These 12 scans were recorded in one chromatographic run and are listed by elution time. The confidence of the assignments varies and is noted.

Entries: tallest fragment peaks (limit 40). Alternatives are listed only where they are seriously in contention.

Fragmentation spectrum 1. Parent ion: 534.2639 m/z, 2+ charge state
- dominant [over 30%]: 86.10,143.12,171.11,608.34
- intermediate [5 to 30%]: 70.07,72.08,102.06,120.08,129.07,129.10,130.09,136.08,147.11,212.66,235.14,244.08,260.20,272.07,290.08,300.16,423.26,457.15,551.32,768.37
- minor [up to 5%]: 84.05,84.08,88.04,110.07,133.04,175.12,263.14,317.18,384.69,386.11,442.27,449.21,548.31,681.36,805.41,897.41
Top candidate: GLEC[Carbamidomethyl]GGAYIK
Probability correct: 99%
Peak annotations:
| m/z | ion |
|---|---|
| 143.12 | a(2) |
| 171.11 | b(2) |
| 86.10 | Imm-L/I |
| 608.34 | y(6) |
| 147.11 | y(1) |
| 768.37 | y(7) |
| 102.06 | Imm-E |
| 136.08 | Imm-Y |
| 260.20 | y(2) |
| 300.16 | b(3) |
| 272.07 | int. EC[Carbamidomethyl]-H2O |
| 423.26 | y(3) |
| 551.32 | y(5) |
| 129.10 | y(1)-H2O |
| 130.09 | y(1)-NH3 |
| 290.08 | int. EC[Carbamidomethyl] |
| 129.07 | int. GA |
| 897.41 | y(8) |
| 84.05 | Imm-E-H2O |
| 84.08 | Imm-K-NH3 |
| 133.04 | Imm-C(cam) |
| 384.69 | y(7)^2 |
| 449.21 | y(8)^2 |

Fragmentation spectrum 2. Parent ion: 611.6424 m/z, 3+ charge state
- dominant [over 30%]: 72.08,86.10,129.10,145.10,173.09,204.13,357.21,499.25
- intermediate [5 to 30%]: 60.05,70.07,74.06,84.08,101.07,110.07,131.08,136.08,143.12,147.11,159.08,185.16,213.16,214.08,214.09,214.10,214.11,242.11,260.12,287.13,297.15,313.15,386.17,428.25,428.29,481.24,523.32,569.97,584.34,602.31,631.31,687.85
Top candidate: TASAQLEGGVHGLNSYTK
Probability correct: 90%
Peak annotations:
| m/z | ion |
|---|---|
| 145.10 | a(2) |
| 173.09 | b(2) |
| 86.10 | Imm-L/I |
| 72.08 | Imm-V |
| 129.10 | y(1)-H2O |
| 101.07 | Imm-Q |
| 74.06 | y(1)^2 |
| 147.11 | y(1) |
| 159.08 | int. AS |
| 136.08 | Imm-Y |
| 260.12 | b(3) |
| 687.85 | y(13)^2 |
| 313.15 | b(4)-H2O |
| 631.31 | y(12)^2 |
| 131.08 | int. AS-CO |
| 242.11 | b(3)-H2O |
| 110.07 | Imm-H |
| 602.31 | b(13)-H2O^2 |
| 60.05 | Imm-S |
| 287.13 | int. SAQ |
| 84.08 | Imm-K-NH3 |

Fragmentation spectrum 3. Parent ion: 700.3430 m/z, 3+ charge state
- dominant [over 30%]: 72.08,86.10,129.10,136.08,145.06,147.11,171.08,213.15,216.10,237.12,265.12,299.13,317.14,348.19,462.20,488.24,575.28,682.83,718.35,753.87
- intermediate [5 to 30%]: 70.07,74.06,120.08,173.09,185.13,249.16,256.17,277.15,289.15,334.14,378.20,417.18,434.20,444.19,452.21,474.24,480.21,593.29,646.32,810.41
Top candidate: SGATYLAAPSGSIMDKEC[Carbamidomethyl]IK
Probability correct: 90%
Peak annotations:
| m/z | ion |
|---|---|
| 682.83 | y(12)^2 |
| 216.10 | b(3) |
| 462.20 | b(5)-H2O |
| 317.14 | b(4) |
| 299.13 | b(4)-H2O |
| 145.06 | b(2) |
| 86.10 | Imm-L/I |
| 753.87 | y(14)^2 |
| 575.28 | b(6)-H2O |
| 718.35 | y(13)^2 |
| 237.12 | int. TY-CO |
| 136.08 | Imm-Y |
| 265.12 | int. TY |
| 348.19 | int. YLA |
| 147.11 | y(1) |
| 129.10 | y(1)-H2O |
| 480.21 | b(5) |
| 70.07 | Imm-P |
| 810.41 | y(15)^2 |
| 173.09 | int. AT |
| 185.13 | int. LA |
| 593.29 | b(6) |
| 646.32 | b(7)-H2O |
| 277.15 | int. YL |
| 452.21 | a(5) |
| 249.16 | int. YL-CO |
| 289.15 | a(4) |
| 378.20 | int. TYL |
| 74.06 | y(1)^2 |
| 256.17 | int. LAA |

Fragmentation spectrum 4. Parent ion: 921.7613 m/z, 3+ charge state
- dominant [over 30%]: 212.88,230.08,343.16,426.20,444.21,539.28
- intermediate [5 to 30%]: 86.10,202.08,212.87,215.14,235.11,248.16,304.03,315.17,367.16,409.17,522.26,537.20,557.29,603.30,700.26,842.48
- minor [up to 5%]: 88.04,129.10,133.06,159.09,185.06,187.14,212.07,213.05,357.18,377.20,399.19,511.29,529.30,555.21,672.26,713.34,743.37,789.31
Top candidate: DNLTLWTSDMNEPEKEEKPEETK
Probability correct: 90%
Peak annotations:
| m/z | ion |
|---|---|
| 230.08 | b(2) |
| 426.20 | b(4)-H2O |
| 539.28 | b(5)-H2O |
| 444.21 | b(4) |
| 343.16 | b(3) |
| 557.29 | b(5) |
| 315.17 | a(3) |
| 86.10 | Imm-L/I |
| 248.16 | y(2) |
| 603.30 | y(5) |
| 215.14 | int. LT |
| 202.08 | a(2) |
| 529.30 | a(5) |
| 212.07 | b(2)-H2O |
| 129.10 | y(1)-H2O |
| 159.09 | Imm-W |
| 743.37 | b(6) |
| 88.04 | a(1) |
| 377.20 | y(3) |
| 213.05 | b(2)-NH3 |
| 187.14 | int. LT-CO |

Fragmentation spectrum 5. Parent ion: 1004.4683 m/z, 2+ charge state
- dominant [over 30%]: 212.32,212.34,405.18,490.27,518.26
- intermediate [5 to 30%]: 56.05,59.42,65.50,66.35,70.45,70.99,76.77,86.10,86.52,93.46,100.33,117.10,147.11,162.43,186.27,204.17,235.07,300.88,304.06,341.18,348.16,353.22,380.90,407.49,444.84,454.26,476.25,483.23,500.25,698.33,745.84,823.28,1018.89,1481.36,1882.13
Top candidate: M[Oxidation]SLGLPVGAVMNC[Carbamidomethyl]ADNSGAK
Probability correct: 90%
Peak annotations:
| m/z | ion |
|---|---|
| 490.27 | a(5) |
| 405.18 | b(4) |
| 518.26 | b(5) |
| 500.25 | b(5)-H2O |
| 235.07 | b(2) |
| 86.10 | Imm-L/I |
| 348.16 | b(3) |
| 341.18 | b(4)-CH4SO |
| 476.25 | y(5) |
| 454.26 | b(5)-CH4SO |
| 147.11 | y(1) |
| 745.84 | y(15)^2 |

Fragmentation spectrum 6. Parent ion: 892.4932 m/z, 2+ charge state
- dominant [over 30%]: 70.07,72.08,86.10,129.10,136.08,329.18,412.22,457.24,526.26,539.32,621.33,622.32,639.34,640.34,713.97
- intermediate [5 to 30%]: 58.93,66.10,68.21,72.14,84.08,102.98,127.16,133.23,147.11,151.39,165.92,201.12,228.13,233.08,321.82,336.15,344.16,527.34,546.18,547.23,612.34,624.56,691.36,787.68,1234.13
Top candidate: LNTGASIPAVGLGTWQAK
Probability correct: 60%
Also possible: none of these - 40%
Peak annotations:
| m/z | ion |
|---|---|
| 86.10 | Imm-L/I |
| 639.34 | b(7)-H2O |
| 70.07 | Imm-P |
| 640.34 | b(7)-NH3 |
| 72.08 | Imm-V |
| 526.26 | b(6)-H2O |
| 457.24 | b(5) |
| 129.10 | y(1)-H2O |
| 329.18 | b(3) |
| 147.11 | y(1) |
| 228.13 | b(2) |
| 201.12 | y(2)-NH3 |
| 612.34 | y(12)-NH3^2 |
| 344.16 | int. NTGA |
| 84.08 | Imm-K-NH3 |

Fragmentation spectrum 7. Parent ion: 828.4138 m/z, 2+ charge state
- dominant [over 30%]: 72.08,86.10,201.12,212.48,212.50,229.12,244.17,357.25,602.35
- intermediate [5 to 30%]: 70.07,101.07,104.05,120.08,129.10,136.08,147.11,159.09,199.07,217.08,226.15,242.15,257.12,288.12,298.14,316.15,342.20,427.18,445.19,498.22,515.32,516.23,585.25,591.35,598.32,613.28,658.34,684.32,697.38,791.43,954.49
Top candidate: DLSEASVYAEYALPK
Probability correct: 99%
Peak annotations:
| m/z | ion |
|---|---|
| 244.17 | y(2) |
| 86.10 | Imm-L/I |
| 229.12 | b(2) |
| 201.12 | a(2) |
| 72.08 | Imm-V |
| 357.25 | y(3) |
| 217.08 | int. SE |
| 288.12 | int. SEA |
| 147.11 | y(1) |
| 136.08 | Imm-Y |
| 70.07 | Imm-P |
| 298.14 | b(3)-H2O |
| 129.10 | y(1)-H2O |
| 427.18 | b(4)-H2O |
| 585.25 | b(6)-H2O |
| 791.43 | y(7) |
| 684.32 | b(7)-H2O |
| 516.23 | b(5) |
| 316.15 | b(3) |
| 498.22 | b(5)-H2O |
| 591.35 | y(5) |
| 445.19 | b(4) |
| 954.49 | y(8) |
| 199.07 | int. SE-H2O |
| 226.15 | y(2)-H2O |

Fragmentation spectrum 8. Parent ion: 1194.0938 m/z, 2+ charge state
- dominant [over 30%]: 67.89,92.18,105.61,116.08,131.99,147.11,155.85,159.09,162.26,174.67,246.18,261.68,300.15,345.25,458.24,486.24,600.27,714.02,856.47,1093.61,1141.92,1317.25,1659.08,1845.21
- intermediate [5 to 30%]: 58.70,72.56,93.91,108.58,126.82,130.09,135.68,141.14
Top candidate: IDAWNSDNLPIYEPGLDEVVK
Probability correct: 90%
Peak annotations:
| m/z | ion |
|---|---|
| 856.47 | y(8) |
| 159.09 | Imm-W |
| 246.18 | y(2) |
| 147.11 | y(1) |
| 300.15 | b(3) |
| 458.24 | a(4) |
| 486.24 | b(4) |
| 600.27 | b(5) |
| 345.25 | y(3) |
| 130.09 | y(1)-NH3 |

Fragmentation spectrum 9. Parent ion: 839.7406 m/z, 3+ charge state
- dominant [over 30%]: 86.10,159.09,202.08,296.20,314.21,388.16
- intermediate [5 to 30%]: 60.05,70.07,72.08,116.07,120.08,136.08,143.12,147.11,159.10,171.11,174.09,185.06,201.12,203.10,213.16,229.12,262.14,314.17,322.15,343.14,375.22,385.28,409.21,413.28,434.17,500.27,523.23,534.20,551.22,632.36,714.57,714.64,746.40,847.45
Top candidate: SNWYPPGHGDIFDALTNSGLLDK
Probability correct: 90%
Peak annotations:
| m/z | ion |
|---|---|
| 388.16 | b(3) |
| 159.09 | Imm-W |
| 86.10 | Imm-L/I |
| 202.08 | b(2) |
| 201.12 | int. DI-CO |
| 120.08 | Imm-F |
| 70.07 | Imm-P |
| 136.08 | Imm-Y |
| 262.14 | y(2) |
| 147.11 | y(1) |
| 523.23 | a(4) |
| 551.22 | b(4) |
| 746.40 | y(7) |
| 143.12 | int. GL-CO |
| 375.22 | y(3) |
| 60.05 | a(1) |
| 229.12 | int. DI |
| 534.20 | b(4)-NH3 |
| 171.11 | int. GL |
| 174.09 | a(2) |
| 185.06 | b(2)-NH3 |
| 632.36 | y(6) |
| 847.45 | y(8) |

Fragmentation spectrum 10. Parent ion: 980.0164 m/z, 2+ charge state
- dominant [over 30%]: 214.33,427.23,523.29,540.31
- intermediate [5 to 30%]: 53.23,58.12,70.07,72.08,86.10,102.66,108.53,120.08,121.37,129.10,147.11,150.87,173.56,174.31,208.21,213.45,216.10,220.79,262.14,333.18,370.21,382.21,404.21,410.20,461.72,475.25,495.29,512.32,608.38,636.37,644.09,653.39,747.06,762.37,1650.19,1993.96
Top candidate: LGANAILGVSMAVSEAAAADK
Probability correct: 90%
Peak annotations:
| m/z | ion |
|---|---|
| 540.31 | b(6) |
| 427.23 | b(5) |
| 523.29 | b(6)-NH3 |
| 86.10 | Imm-L/I |
| 653.39 | b(7) |
| 410.20 | b(5)-NH3 |
| 129.10 | y(1)-H2O |
| 636.37 | b(7)-NH3 |
| 147.11 | y(1) |
| 262.14 | y(2) |
| 762.37 | y(8) |
| 475.25 | y(5) |
| 404.21 | y(4) |
| 512.32 | a(6) |
| 333.18 | y(3) |
| 370.21 | int. ANAI |
| 72.08 | Imm-V |

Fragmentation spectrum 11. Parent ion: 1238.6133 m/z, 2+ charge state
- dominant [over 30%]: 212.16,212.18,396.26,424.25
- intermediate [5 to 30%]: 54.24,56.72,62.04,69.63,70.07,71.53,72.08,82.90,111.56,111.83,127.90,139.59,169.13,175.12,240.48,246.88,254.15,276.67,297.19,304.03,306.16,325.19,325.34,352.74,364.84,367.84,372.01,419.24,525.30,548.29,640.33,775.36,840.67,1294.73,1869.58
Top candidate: AGPVVTDNGNFIIDAPFAEELMR
Probability correct: 90%
Peak annotations:
| m/z | ion |
|---|---|
| 424.25 | b(5) |
| 396.26 | a(5) |
| 297.19 | a(4) |
| 325.19 | b(4) |
| 175.12 | y(1) |
| 306.16 | y(2) |
| 70.07 | Imm-P |
| 419.24 | y(3) |
| 525.30 | b(6) |
| 640.33 | b(7) |
| 548.29 | y(4) |
| 254.15 | int. GPV |
| 72.08 | Imm-V |

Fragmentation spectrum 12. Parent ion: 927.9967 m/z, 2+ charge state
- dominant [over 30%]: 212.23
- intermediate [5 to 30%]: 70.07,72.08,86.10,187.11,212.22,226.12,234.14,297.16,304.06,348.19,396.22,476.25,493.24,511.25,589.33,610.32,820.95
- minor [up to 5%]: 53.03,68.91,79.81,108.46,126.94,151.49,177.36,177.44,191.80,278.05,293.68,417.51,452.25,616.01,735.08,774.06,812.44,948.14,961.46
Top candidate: DVPQAVDILSDILQNSK
Probability correct: 90%
Peak annotations:
| m/z | ion |
|---|---|
| 511.25 | b(5) |
| 86.10 | Imm-L/I |
| 297.16 | int. PQA |
| 820.95 | y(15)^2 |
| 70.07 | Imm-P |
| 396.22 | int. VPQA |
| 348.19 | y(3) |
| 234.14 | y(2) |
| 476.25 | y(4) |
| 610.32 | b(6) |
| 72.08 | Imm-V |
| 589.33 | y(5) |
| 187.11 | a(2) |
| 493.24 | b(5)-H2O |

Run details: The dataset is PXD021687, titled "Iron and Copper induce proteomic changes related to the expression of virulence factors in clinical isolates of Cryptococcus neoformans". Sample source (organism): Cryptococcus neoformans VNI. Recorded for this sample: strain: clinical isolate 2807 (VNI); material: cytoplasmic protein extract of yeast cells; medium: minimal medium. Proteins were digested with trypsin. Instrument: Q Exactive HF.